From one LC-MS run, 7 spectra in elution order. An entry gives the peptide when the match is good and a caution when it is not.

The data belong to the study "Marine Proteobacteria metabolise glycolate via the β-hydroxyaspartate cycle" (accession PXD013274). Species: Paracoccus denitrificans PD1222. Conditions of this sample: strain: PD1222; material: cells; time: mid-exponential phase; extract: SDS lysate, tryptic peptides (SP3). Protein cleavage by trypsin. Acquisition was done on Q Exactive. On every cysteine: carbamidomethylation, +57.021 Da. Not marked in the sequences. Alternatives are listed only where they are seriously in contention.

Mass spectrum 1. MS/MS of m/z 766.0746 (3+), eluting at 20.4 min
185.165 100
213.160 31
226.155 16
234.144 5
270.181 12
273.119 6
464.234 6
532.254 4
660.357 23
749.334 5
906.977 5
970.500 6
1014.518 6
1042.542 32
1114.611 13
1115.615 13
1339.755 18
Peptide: LVGSGAGSDAAAPKPASAKPVTESK
Chance of being right: 0.90
Mods: none
Precursor neutral mass: 2295.202 Da
Matched peaks:
| m/z | ion |
|---|---|
| 234.14 | y2 |
| 464.23 | y4 |
| 660.36 | y6 |
| 1114.61 | y11 |
| 1339.76 | y13 |
| 970.50 | y21^2+ |
| 1042.54 | y23^2+ |
| 213.16 | b2 |
| 270.18 | b3 |
| 185.17 | a2 |
| 226.16 | internal PK |
| 273.12 | internal GSGA |
| 1115.62 | y11 13C |

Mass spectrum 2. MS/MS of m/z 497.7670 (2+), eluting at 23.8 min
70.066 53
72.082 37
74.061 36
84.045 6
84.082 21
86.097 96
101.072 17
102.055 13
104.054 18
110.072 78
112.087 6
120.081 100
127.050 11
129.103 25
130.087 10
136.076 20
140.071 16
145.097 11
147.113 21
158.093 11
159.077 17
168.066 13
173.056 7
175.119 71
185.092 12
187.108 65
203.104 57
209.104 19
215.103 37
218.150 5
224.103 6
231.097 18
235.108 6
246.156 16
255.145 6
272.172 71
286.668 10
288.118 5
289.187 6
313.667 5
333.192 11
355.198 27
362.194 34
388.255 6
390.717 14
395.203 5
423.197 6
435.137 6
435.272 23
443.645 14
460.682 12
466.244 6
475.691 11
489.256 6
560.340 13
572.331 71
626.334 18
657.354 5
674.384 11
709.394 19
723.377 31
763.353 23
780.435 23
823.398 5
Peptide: SALPPEAGPR
Chance of being right: 0.65
Runners-up: DVAHHFLR (0.10)
The fragments do not clearly separate these candidates.
Precursor neutral mass: 993.519 Da
Matched peaks (top candidate):
| m/z | ion |
|---|---|
| 175.12 | y1 |
| 272.17 | y2 |
| 313.67 | y6^2+ |
| 362.19 | y7^2+ |
| 159.08 | b2 |
| 158.09 | y1-17 |
| 255.15 | y2-17 |
| 489.26 | precursor-17^2+ |
| 70.07 | immonium P |
| 84.05 | immonium E-18 |
| 86.10 | immonium L/I |
| 102.06 | immonium E |
| 112.09 | immonium R-17 |
Looks chimeric with: TADELAYGR [z=2] - b3 288.12, y3 395.20, y4 466.24, y7 823.40

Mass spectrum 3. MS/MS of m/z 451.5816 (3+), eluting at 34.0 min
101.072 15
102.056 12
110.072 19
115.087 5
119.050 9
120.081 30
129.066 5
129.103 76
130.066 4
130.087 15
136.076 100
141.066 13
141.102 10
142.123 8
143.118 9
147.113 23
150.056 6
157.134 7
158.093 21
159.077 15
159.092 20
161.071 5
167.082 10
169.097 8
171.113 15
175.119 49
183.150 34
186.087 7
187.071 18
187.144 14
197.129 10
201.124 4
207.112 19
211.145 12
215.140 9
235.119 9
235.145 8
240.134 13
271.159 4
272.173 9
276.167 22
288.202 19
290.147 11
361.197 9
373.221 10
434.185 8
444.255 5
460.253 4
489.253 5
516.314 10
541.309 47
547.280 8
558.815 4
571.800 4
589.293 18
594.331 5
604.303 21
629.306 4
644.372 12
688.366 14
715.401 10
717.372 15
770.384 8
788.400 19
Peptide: PLWSAEKPAPTR
Chance of being right: 0.80
Precursor neutral mass: 1351.723 Da
Matched peaks:
| m/z | ion |
|---|---|
| 175.12 | y1 |
| 276.17 | y2 |
| 373.22 | y3 |
| 444.26 | y4 |
| 541.31 | y5 |
| 271.16 | y5^2+ |
| 571.80 | y10^2+ |
| 211.15 | b2 |
| 158.09 | y1-17 |
| 183.15 | a2 |
| 102.06 | immonium E |
| 159.09 | immonium W |

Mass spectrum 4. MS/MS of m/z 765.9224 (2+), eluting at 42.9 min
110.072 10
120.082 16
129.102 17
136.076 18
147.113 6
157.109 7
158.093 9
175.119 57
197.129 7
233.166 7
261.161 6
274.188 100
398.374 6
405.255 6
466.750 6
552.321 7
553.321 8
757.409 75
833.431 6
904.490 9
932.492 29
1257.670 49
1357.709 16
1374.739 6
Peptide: RVGGATYQVPVEVR
Chance of being right: 0.85
Mods: none
Precursor neutral mass: 1529.830 Da
Matched peaks:
| m/z | ion |
|---|---|
| 175.12 | y1 |
| 274.19 | y2 |
| 1374.74 | y13 |
| 833.43 | b8 |
| 932.49 | b9 |
| 466.75 | b9^2+ |
| 1257.67 | b12 |
| 157.11 | y1-18 |
| 158.09 | y1-17 |
| 1357.71 | y13-17 |
| 757.41 | precursor-17^2+ |
| 197.13 | internal VP |
| 136.08 | immonium Y |

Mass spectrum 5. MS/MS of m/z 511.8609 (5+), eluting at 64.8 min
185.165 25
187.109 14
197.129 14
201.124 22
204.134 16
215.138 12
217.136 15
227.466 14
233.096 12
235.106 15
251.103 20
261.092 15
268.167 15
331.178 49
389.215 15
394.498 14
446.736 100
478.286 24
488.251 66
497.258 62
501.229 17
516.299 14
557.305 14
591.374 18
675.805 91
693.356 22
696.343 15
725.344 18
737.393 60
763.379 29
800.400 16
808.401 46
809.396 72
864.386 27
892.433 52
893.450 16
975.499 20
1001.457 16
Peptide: RLHALEGDTIVSYVHNAAAEGM[Oxidation]GK
Chance of being right: 0.90
Mods: oxidation on M22
Precursor neutral mass: 2554.268 Da
Matched peaks:
| m/z | ion |
|---|---|
| 204.13 | y2 |
| 864.39 | y9 |
| 1001.46 | y10 |
| 501.23 | y10^2+ |
| 675.81 | y13^2+ |
| 725.34 | y14^2+ |
| 800.40 | y23^3+ |
| 478.29 | b4 |
| 591.37 | b5 |
| 389.22 | b7^2+ |
| 446.74 | b8^2+ |
| 497.26 | b9^2+ |
| 187.11 | y2-17 |
| 975.50 | b9-18 |
| 488.25 | b9-18^2+ |
| 197.13 | internal TI-18 |
| 215.14 | internal TI |
| 251.10 | internal SY |

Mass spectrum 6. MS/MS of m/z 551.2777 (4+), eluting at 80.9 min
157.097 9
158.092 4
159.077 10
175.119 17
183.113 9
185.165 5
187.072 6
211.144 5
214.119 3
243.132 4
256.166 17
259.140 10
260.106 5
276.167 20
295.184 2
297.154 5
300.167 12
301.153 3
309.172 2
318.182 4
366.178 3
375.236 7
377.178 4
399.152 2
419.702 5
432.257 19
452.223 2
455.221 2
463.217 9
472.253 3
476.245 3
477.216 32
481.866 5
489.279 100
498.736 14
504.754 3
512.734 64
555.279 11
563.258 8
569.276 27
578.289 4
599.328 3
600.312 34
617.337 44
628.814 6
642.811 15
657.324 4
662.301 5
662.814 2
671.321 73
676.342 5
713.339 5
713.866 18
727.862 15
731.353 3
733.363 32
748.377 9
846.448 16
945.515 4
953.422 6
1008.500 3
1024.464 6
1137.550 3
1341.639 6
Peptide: DAFGDRPGHALFGIMQGGVTR
Chance of being right: 0.99
Mods: none
Precursor neutral mass: 2201.082 Da
Matched peaks:
| m/z | ion |
|---|---|
| 175.12 | y1 |
| 276.17 | y2 |
| 375.24 | y3 |
| 432.26 | y4 |
| 489.28 | y5 |
| 617.34 | y6 |
| 309.17 | y6^2+ |
| 748.38 | y7 |
| 187.07 | b2 |
| 953.42 | b9 |
| 477.22 | b9^2+ |
| 1024.46 | b10 |
| 512.73 | b10^2+ |
| 1137.55 | b11 |
| 569.28 | b11^2+ |
| 642.81 | b12^2+ |
| 1341.64 | b13 |
| 671.32 | b13^2+ |
| 727.86 | b14^2+ |
| 158.09 | y1-17 |
| 259.14 | y2-17 |
| 472.25 | y5-17 |
| 599.33 | y6-18 |
| 600.31 | y6-17 |
| 300.17 | y6-18^2+ |
| 731.35 | y7-17 |
| 366.18 | y7-17^2+ |
| 713.87 | y14-17^2+ |
| 662.81 | b13-17^2+ |
| 159.08 | a2 |
| 214.12 | internal GGV |
| 260.11 | internal MQ |
| 318.18 | internal LFG |
Looks chimeric with: GVVLGLWSDR [z=2] - b2 157.10, b3 256.17, y3 377.18, y4 563.26, y5 676.34, y6 733.36, y7 846.45, y8 945.52

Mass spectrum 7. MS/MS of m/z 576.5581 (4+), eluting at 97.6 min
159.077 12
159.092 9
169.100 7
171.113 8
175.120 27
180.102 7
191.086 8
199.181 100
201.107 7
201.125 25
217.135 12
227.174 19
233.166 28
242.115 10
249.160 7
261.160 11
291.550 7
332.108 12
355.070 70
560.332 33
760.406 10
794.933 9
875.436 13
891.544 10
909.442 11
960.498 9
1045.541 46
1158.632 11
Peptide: LLGTTDDLGKMIGLDAEWAKR
Chance of being right: 0.90
Mods: none
Precursor neutral mass: 2302.203 Da
Matched peaks:
| m/z | ion |
|---|---|
| 175.12 | y1 |
| 560.33 | y4 |
| 760.41 | y6 |
| 875.44 | y7 |
| 1045.54 | y9 |
| 1158.63 | y10 |
| 227.17 | b2 |
| 199.18 | a2 |
| 159.08 | internal GT |
| 171.11 | internal LG |
| 332.11 | internal TDD |
| 159.09 | immonium W |